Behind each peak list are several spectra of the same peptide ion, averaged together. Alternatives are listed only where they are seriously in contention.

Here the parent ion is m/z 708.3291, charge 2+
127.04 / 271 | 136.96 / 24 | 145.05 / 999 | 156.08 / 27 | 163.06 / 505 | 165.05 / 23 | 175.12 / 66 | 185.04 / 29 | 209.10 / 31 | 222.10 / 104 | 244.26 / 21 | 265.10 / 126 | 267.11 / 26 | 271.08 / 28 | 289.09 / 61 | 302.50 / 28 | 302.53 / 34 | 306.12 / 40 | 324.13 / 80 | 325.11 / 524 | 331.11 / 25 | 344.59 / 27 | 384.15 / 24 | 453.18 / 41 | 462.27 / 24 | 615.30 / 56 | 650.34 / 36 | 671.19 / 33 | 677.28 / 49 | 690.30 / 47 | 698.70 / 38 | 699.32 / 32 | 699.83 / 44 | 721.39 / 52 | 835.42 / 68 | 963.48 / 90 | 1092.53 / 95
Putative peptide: ADHEQNASTSTVR
P(correct): 99%
PTMs: none
Calculated mass: 1414.6437 Da
Bond coverage: 8 of 12
Source protein: Citrate synthase (gltA, P0ABH7)
Taxon: Escherichia coli
Order not shown by the fragments: A1-D2, S8-T9, S10-V12
Fragment assignments: [(175.12, "y1"), (306.12, "b3-H2O"), (324.13, "b3"), (453.18, "b4"), (462.27, "y4"), (615.30, "y11 2+"), (650.34, "y6"), (699.32, "precursor-H2O 2+"), (699.83, "precursor-NH3 2+"), (721.39, "y7"), (835.42, "y8"), (963.48, "y9"), (1092.53, "y10")]

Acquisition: Sample species: Escherichia coli. Acquired with HCD fragmentation.